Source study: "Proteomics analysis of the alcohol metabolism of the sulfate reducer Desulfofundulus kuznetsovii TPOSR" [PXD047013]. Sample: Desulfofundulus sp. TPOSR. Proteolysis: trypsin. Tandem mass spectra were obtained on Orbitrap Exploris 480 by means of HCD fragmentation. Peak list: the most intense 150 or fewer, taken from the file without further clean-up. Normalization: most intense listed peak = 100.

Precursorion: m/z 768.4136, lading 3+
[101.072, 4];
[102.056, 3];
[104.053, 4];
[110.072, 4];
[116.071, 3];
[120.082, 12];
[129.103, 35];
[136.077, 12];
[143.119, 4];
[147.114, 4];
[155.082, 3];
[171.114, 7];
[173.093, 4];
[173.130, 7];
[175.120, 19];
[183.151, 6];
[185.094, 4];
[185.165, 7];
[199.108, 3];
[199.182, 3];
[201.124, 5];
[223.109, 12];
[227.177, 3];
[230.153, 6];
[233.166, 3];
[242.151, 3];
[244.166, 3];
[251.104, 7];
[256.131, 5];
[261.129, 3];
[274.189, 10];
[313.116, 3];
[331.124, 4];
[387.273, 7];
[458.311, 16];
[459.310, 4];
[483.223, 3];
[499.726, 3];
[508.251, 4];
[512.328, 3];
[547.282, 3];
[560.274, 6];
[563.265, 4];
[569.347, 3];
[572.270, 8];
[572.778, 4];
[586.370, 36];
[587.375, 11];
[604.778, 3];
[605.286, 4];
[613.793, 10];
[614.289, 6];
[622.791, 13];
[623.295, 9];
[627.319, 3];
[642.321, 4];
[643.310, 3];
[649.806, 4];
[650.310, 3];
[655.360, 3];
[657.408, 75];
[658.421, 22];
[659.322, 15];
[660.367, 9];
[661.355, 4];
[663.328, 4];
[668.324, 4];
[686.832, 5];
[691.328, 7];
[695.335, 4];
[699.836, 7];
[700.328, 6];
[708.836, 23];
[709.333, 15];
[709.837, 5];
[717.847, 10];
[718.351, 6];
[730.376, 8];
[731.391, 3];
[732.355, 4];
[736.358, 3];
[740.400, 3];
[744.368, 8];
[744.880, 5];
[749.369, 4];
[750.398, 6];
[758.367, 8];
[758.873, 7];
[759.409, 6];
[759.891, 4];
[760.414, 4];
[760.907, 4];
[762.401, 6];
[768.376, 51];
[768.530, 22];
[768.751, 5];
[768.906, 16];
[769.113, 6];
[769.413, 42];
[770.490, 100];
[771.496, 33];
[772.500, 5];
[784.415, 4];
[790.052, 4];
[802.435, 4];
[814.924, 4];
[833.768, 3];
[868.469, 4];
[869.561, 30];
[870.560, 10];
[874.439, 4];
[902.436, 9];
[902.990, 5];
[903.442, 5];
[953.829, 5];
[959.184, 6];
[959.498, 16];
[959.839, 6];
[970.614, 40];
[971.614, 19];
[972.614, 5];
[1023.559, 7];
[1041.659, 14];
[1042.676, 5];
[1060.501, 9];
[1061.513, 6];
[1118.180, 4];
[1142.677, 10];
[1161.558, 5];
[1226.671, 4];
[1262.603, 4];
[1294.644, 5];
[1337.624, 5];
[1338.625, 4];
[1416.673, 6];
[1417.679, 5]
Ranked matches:
1. TKTNDVAGDGTTTATVLAQAIVR, probability 0.99
PTMs: none
Precursor error: +2.7 ppm
Bonds covered: 16 of 22
Peptide ends: one end was not made by the enzyme
Fragment annotation: imm. Q 101.072, VA-CO internal 143.119, TA-H2O internal 155.082, VA internal 171.114, TA internal 173.093, TV-CO internal 173.130, y1 175.120, TV internal 201.124, b2 230.153, y2 274.189, y3 387.273, y4 458.311, y4 M+1 459.310, y10-H2O++ 512.328, b5 560.274, y5-NH3 569.347, b12-H2O++ 572.270, y5 586.370, y5 M+1 587.375, b13-H2O++ 622.791, b13-H2O++ M+1 623.295, b6-NH3 642.321, y6 657.408, b15-H2O++ 708.836, b15-H2O++ M+1 709.333, b15-H2O++ M+2 709.837, b15++ 717.847, b15++ M+1 718.351, b7 730.376, y15-NH3++ 750.398, b16-H2O++ 758.367, b16-H2O++ M+1 758.873, p-H2O+++ 762.401, y7 770.490, y7 M+1 771.496, y7 M+2 772.500, b17-H2O++ 814.924, y8 869.561, y8 M+1 870.560, b9 902.436, b9 M+1 903.442, y9 970.614, y9 M+1 971.614, y9 M+2 972.614, y10 1041.659, b11 1060.501, b11 M+1 1061.513, y11 1142.677, b12 1161.558, b13 1262.603, b15-H2O 1416.673, b15-H2O M+1 1417.679